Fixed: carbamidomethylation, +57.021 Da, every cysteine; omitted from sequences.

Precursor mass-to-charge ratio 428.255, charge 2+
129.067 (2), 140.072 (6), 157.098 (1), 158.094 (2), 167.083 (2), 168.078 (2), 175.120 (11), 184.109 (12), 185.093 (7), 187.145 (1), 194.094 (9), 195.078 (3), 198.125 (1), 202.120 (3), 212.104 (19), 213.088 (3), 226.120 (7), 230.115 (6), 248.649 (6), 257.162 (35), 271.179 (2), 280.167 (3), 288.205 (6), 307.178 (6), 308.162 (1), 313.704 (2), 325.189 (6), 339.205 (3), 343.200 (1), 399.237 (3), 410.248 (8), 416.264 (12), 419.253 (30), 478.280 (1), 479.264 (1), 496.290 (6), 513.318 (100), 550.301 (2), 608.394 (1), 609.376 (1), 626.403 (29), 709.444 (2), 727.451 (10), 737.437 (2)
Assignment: QTLPQLR 0.99
PTMs: none
Chemical formula: C37H66N12O11
Matched intensity: 82%
Bond coverage: 6 of 6
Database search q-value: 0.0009
Cleavage: one end was not made by the enzyme
Labelled peaks: y4 513.318 | y4^2+ 257.162 | precursor-H2O^2+ 419.253 | y5 626.403 | b2-H2O 212.104 | y3 416.264 | y1 175.120 | y6 727.451 | internal PQ 226.120 | y4-NH3 496.290 | b2 230.115 | b3-H2O 325.189 | y4-NH3^2+ 248.649 | y2 288.205 | a2 202.120 | b2-NH3 213.088 | internal LPQ 339.205 | y3-NH3 399.237 | y2-NH3 271.179 | b5-H2O 550.301 | y1-NH3 158.094 | y6-H2O 709.444 | y5^2+ 313.704 | y5-NH3 609.376 | b3 343.200 | internal PQ-CO 198.125

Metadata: Cleaved with trypsin. Fragmentation was carried out by HCD, with Orbitrap Exploris 480 as the instrument.